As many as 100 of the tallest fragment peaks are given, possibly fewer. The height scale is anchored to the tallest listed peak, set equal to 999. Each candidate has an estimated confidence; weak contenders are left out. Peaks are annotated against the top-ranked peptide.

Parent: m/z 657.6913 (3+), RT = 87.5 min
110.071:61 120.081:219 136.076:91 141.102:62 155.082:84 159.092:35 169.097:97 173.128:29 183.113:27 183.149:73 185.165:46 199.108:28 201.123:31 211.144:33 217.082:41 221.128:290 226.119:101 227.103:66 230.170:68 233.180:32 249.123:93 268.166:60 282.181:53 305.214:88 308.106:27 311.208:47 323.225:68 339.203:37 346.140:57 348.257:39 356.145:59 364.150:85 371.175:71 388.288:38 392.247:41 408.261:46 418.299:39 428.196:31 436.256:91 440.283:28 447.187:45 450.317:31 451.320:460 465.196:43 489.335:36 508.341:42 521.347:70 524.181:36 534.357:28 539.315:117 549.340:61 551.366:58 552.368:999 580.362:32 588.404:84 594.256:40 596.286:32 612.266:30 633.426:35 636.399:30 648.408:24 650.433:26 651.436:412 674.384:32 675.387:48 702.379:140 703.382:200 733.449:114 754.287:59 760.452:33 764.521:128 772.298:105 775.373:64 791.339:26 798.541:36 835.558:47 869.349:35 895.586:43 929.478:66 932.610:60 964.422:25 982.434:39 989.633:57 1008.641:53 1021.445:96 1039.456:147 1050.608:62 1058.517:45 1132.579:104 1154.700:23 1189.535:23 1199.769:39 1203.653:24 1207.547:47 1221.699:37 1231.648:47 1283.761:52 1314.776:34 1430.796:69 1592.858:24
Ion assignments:
451.320	y1
552.368	y2
651.436	y3
764.521	y4
835.558	y5
932.610	y6
989.633	y7
1199.769	y9
249.123	b2
364.150	b3
465.196	b4
612.266	b5
772.298	b6
869.349	b7
982.434	b8
1039.456	b9
1207.547	b11
534.357	y2-H2O
633.426	y3-H2O
346.140	b3-H2O
447.187	b4-H2O
594.256	b5-H2O
754.287	b6-H2O
964.422	b8-H2O
1021.445	b9-H2O
1189.535	b11-H2O
221.128	a2
141.102	int. PA-CO
155.082	int. GP
169.097	int. PA
173.128	int. VT-CO
183.113	int. VT-H2O
183.149	int. PL-CO
201.123	int. VT
211.144	int. PL
217.082	int. DT
226.119	int. GPA
268.166	int. PLG
282.181	int. PAL
308.106	int. FC(cam)
339.203	int. LGPA
371.175	int. C(cam)PL
428.196	int. C(cam)PLG
436.256	int. PLGPA
524.181	int. DTFC(cam)
549.340	int. PLGPAL
120.081	immonium F
305.214	whole tag
Sequence: TFDTFC(cam)PLGPALVTK(tmtpro)
Match probability: 99%
Runners-up: none found
Mods: carbamidomethylation on C6 and a TMTpro tag on K15 | Calculated monoisotopic mass: 1970.0508 Da | Mass error: +0.7 ppm | Bond coverage: 13 of 14 | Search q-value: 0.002 | Source protein: Oxaloacetate tautomerase Fahd2a, mitochondrial (Fahd2a, B2RYW9) | Neutral mass: 1970.052 Da

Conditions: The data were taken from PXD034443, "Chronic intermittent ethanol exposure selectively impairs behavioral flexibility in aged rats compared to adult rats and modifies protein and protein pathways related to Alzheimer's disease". Source organism: Rattus norvegicus. Sample details: material: hippocampus; time: aged (70 weeks old at start); tmt mix: ethanol gavage and water gavage rats; fraction: 7. The enzyme used for digestion was trypsin. What were the spectra measured on? Q Exactive HF.